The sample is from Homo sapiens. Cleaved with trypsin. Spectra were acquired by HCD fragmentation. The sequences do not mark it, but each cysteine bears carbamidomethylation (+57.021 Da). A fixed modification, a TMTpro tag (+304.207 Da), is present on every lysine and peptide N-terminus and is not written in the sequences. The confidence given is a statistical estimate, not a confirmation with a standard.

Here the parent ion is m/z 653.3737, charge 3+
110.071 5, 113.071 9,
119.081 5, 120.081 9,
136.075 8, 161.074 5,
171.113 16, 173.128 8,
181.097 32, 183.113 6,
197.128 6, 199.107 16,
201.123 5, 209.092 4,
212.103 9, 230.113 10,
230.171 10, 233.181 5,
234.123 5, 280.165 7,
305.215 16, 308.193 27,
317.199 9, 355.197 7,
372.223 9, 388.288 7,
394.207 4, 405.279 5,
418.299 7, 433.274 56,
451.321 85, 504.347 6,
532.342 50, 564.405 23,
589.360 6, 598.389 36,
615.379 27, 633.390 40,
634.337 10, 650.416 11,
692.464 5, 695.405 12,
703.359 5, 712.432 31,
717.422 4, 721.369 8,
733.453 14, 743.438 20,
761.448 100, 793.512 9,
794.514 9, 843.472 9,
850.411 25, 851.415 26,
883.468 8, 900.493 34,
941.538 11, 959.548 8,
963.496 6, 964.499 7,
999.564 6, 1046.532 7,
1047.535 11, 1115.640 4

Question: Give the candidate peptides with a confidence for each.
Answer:
1. QVTQPTVGMNFK [99%]

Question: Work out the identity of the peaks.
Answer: 120.081 [immonium F], 171.113 [int(PT-CO)], 173.128 [int(VT-CO)], 181.097 [int(PT-H2O)], 183.113 [int(VT-H2O)], 199.107 [int(PT)], 201.123 [int(VT)], 212.103 [int(TQ-H2O)], 230.113 [int(TQ)], 305.215 [intact tag], 355.197 [int(PTVG)], 405.279 [a1], 433.274 [b1], 451.321 [y1], 504.347 [a2], 532.342 [b2], 598.389 [y2], 615.379 [b3-H2O], 633.390 [b3], 695.405 [y3-NH3], 712.432 [y3], 733.453 [a4], 743.438 [b4-H2O], 761.448 [b4], 843.472 [y4], 883.468 [y5-NH3], 900.493 [y5], 941.538 [b6-H2O], 959.548 [b6], 999.564 [y6], 1115.640 [b8]